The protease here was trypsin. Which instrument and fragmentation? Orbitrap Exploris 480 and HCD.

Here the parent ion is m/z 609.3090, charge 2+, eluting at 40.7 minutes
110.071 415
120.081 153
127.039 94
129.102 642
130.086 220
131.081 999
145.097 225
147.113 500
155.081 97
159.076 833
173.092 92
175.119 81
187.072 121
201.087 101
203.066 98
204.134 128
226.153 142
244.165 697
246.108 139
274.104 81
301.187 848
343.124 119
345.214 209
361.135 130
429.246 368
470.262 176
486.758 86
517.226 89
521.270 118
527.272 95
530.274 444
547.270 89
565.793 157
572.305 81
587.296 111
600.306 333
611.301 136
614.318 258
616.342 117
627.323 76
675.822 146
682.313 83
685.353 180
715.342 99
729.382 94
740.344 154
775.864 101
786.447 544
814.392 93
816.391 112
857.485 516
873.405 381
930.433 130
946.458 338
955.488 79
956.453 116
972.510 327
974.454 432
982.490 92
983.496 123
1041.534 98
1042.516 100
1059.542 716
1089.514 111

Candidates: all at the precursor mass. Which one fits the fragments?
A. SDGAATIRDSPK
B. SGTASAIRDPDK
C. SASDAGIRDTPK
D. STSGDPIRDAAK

(C)
Count of matched b and y ions: 5 for A, 5 for B, 17 for C and 3 for D.

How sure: 99%
Peak labels:
y1-H2O	129.102
y1-NH3	130.086
a2	131.081
y1	147.113
b2	159.076
int DA	187.072
int SD	203.066
y2-H2O	226.153
y2	244.165
b3	246.108
int ASD	274.104
b4-H2O	343.124
y3	345.214
b4	361.135
y8^2+	429.246
y9^2+	486.758
y10-H2O^2+	521.270
y10^2+	530.274
y11^2+	565.793
p-H2O^2+	600.306
y5	616.342
y7	786.447
y8	857.485
b9	873.405
a10	946.458
y9-NH3	955.488
y9	972.510
b10	974.454
y10-H2O	1041.534
y10-NH3	1042.516
y10	1059.542
Likely interfering peptide: KKNQEAGHEAAGEEAAEASGPPEK [z=4] - y4 470.262, y6 614.318, y7 685.353, y8 814.392